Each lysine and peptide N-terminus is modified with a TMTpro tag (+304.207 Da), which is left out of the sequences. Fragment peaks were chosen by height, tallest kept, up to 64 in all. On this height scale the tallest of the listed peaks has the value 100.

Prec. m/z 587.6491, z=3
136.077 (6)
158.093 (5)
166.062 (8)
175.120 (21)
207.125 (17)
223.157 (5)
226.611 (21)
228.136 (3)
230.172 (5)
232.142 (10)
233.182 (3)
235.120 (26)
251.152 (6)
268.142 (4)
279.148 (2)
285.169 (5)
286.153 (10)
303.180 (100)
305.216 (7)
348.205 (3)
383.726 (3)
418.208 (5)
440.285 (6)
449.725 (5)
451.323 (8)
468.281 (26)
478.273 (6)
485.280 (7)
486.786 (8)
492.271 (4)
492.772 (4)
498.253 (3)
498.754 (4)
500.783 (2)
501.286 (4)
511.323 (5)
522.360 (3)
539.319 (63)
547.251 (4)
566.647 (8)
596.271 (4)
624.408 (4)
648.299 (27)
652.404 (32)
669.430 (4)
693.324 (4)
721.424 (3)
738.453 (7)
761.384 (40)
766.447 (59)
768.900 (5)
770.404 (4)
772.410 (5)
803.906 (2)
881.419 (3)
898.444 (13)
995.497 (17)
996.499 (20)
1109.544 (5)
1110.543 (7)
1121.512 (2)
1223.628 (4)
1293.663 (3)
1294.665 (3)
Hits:
1. YAINPHLTEDQR (prob. 99%)
Modified residues: only the fixed ones; Chemical formula: C71[13C]7H122N20[15N]2O24; Monoisotopic mass: 1759.9178 Da; Error: +4.4 ppm; Explained intensity: 81%; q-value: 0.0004; Organism: Mus musculus; Order not shown by the fragments: none
Fragment matches: 175.120 (y(1)), 303.180 (y(2)), 418.208 (y(3)), 547.251 (y(4)), 648.299 (y(5)), 761.384 (y(6)), 898.444 (y(7)), 449.725 (y(7)^2), 995.497 (y(8)), 498.253 (y(8)^2), 1109.544 (y(9)), 1293.663 (y(11)), 468.281 (b(1)), 539.319 (b(2)), 652.404 (b(3)), 766.447 (b(4)), 500.783 (b(6)^2), 158.093 (y(1)-17), 285.169 (y(2)-18), 286.153 (y(2)-17), 881.419 (y(7)-17), 492.271 (b(6)-17^2), 440.285 (a(1)), 511.323 (a(2)), 624.408 (a(3)), 738.453 (a(4)), 207.125 (PH-28 internal), 223.157 (HL-28 internal), 228.136 (IN internal), 235.120 (PH internal), 251.152 (HL internal), 348.205 (PHL internal), 693.324 (PHLTED internal), 136.077 (Imm-Y), 305.216 (cleaved tag), 492.772 (b(6)-17^2 M+1), 498.754 (y(8)^2 M+1), 996.499 (y(8) M+1), 1294.665 (y(11) M+1)

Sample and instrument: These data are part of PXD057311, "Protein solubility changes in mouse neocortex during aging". Species: Mus musculus. The study examines how protein solubility changes in mouse neocortex during aging, profiling the insoluble proteome (insolubilome) as a readout of proteostasis. Neocortex tissue fractions from mice of different ages were labelled with 18-plex TMT, pooled and fractionated, so every run contains all conditions. Digest: trypsin. The fragmentation method was HCD, and the measurements were made on Orbitrap Exploris 480.